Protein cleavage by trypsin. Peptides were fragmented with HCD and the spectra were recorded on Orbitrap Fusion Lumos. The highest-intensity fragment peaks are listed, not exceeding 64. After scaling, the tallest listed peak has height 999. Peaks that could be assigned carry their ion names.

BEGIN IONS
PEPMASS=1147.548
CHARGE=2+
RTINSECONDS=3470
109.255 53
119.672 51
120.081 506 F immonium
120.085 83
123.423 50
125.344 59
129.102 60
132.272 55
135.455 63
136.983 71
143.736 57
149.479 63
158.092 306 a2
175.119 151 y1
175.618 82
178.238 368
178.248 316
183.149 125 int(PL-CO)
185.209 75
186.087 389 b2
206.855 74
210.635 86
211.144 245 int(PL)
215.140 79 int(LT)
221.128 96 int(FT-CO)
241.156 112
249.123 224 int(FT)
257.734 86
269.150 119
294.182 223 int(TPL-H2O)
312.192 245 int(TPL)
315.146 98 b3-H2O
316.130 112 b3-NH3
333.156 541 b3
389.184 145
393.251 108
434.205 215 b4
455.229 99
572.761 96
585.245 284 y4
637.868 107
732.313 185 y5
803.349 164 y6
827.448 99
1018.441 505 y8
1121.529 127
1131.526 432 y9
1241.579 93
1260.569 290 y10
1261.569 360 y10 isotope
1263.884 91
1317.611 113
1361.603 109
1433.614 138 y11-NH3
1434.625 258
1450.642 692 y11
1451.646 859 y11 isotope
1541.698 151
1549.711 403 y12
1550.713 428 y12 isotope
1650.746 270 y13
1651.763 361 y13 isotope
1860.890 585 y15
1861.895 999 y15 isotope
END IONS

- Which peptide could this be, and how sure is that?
  NAFTPLTVW(kyn)EISQAFSYC(cam)R [0.90]

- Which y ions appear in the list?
  y1, y4, y5, y6, y8, y9, y10, y11, y12, y13 and y15.

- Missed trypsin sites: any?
  The peptide contains none.